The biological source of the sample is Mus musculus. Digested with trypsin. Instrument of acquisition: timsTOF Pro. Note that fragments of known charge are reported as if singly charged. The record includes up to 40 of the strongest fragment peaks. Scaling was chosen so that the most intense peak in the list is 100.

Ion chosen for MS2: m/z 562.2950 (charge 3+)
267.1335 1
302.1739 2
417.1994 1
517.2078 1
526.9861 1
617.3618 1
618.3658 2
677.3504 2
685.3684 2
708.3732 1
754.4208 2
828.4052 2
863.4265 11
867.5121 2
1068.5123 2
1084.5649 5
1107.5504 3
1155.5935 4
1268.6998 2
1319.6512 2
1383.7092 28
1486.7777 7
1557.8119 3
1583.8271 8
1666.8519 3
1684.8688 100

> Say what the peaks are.
1684.8688  parent
1383.7092  y13
1583.8271  y14
1084.5649  y10
1155.5935  y11
302.1739  b2
1068.5123  b9
754.4208  y7
867.5121  y8
1268.6998  y12
417.1994  b3
617.3618  y6

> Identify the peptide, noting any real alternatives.
TK(+72.02)DLAGC(+57.02)IHGLSNVK, 90%

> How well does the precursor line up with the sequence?
That is an error of +1.0 ppm, since the calculated m/z is 562.2944.

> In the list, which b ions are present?
b2, b3 and b9.